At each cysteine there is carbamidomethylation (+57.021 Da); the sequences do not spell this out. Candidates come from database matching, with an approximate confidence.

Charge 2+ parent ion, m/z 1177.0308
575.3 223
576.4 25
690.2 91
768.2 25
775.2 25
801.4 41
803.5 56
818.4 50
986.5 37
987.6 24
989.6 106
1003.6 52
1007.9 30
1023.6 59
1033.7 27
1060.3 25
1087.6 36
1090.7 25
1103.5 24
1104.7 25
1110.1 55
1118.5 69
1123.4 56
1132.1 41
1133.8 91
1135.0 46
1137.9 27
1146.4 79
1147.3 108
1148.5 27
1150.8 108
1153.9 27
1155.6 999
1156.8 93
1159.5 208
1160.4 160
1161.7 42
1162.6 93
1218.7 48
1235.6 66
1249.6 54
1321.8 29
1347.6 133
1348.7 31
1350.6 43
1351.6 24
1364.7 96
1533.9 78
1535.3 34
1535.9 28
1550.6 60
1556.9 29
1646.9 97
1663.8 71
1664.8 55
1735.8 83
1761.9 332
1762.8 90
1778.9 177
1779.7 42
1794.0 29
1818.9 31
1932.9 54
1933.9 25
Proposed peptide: [+43.0058]-RTVCEENATMEWIDGNIGSK
How sure: 85%
Alternatives: -
Formula: C96H153N29O36S2 | Calculated monoisotopic mass: 2352.0474 Da | Mass error: -0.2 ppm | Explained intensity: 45% | Backbone bonds with an ion: 9 of 19 | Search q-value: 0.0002 | Protein: Iron-sulfur cluster assembly protein SufB (sufB, O32162) | Position in protein: 275-294 | Precursor neutral mass: 2352.047 Da
Peak labels: 575.3 is y6+; 690.2 is y7+; 803.5 is y8+; 989.6 is y9+; 1118.5 is y10+; 1249.6 is y11+; 1350.6 is y12+; 1535.9 is y14+; 1794.0 is y16+; 818.4 is b6+; 1003.6 is b8+; 1104.7 is b9+; 1235.6 is b10+; 1364.7 is b11+; 1550.6 is b12+; 1663.8 is b13+; 1778.9 is b14+; 801.4 is b6-NH3+; 986.5 is b8-NH3+; 1087.6 is b9-NH3+; 1218.7 is b10-NH3+; 1347.6 is b11-NH3+; 1761.9 is b14-NH3+; 1818.9 is b15-NH3+; 1932.9 is b16-NH3+; 1646.9 is y15-H2O+ or b13-NH3+; 576.4 is y6+ isotope; 987.6 is b8-NH3+ isotope; 1348.7 is b11-NH3+ isotope; 1351.6 is y12+ isotope; 1762.8 is b14-NH3+ isotope; 1933.9 is b16-NH3+ isotope

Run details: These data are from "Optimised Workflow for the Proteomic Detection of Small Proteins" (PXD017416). Sampled organism(s): Bacillus subtilis subsp. subtilis str. 168. The sample: strain: 168 trp+; material: cells; extract: Lys-C digest; method: LTQ Orbitrap Elite, CID. Fragmented by CID. MS2 resolution: low (0.5 m/z tolerance).